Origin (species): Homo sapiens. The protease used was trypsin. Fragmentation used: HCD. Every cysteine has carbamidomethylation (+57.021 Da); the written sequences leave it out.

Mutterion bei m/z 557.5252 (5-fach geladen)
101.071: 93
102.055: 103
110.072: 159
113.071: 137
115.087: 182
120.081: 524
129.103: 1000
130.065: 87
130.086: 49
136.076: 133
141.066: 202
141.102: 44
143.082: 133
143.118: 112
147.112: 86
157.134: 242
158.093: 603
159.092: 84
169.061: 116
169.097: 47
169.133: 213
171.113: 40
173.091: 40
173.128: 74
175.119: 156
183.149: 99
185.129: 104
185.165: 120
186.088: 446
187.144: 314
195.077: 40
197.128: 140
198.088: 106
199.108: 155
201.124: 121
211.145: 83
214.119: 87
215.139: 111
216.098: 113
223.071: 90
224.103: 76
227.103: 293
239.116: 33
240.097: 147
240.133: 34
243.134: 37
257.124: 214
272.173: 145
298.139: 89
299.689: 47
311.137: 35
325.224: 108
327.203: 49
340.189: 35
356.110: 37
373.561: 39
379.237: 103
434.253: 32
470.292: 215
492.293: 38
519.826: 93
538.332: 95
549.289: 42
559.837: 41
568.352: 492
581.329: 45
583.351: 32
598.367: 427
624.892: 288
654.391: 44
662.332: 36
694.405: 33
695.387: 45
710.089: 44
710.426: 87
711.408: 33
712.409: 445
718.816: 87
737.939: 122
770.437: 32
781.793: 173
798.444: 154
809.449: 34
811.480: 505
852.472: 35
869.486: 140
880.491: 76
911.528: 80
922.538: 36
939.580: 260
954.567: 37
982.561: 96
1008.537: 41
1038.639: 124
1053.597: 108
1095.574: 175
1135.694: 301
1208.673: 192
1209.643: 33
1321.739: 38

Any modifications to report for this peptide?
No, none to report.

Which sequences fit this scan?
1. NAAALSQALRLEAPELPVKVNPTKPR, probability 99%

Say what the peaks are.
imm. Q = 101.071, imm. E = 102.055, AA-CO internal = 115.087, AP-CO internal = 141.102, AA internal = 143.082, AL-CO internal = 157.134, a2 = 158.093, b2-NH3 = 169.061, AP internal = 169.097, PV-CO internal = 169.133, PT-CO internal = 171.113, LS-CO internal = 173.128, y1 = 175.119, LP-CO internal = 183.149, AL internal = 185.129, b2 = 186.088, PV internal = 197.128, SQ-H2O internal = 198.088, PT internal = 199.108, LS internal = 201.124, LP internal = 211.145, VN internal = 214.119, LE-CO internal = 215.139, SQ internal = 216.098, PE internal = 227.103, b3-H2O = 239.116, b3-NH3 = 240.097, LE internal = 243.134, b3 = 257.124, y2 = 272.173, EAP internal = 298.139, y5++ = 299.689, b4-NH3 = 311.137, PVK internal = 325.224, PTK internal = 327.203, PEL internal = 340.189, y10+++ = 379.237, y8++ = 470.292, y13+++ = 492.293, y9++ = 519.826, PVKVN internal = 538.332, y10-NH3++ = 559.837, y10++ = 568.352, y5 = 598.367, y11++ = 624.892, y6-H2O = 694.405, y6-NH3 = 695.387, y19+++ = 710.089, y19+++ iso1 = 710.426, y6 = 712.409, y13++ = 737.939, y21+++ = 781.793, y7 = 811.480, y8-NH3 = 922.538, y8 = 939.580, y9 = 1038.639, y10 = 1135.694

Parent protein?
Selenoprotein H (SELENOH, Q8IZQ5), residues 50 to 75.

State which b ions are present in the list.
b2 and b3.

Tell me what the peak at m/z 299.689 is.
The signal at m/z 299.689 corresponds to y5++, namely the last 5 residues (PTKPR), charge 2+.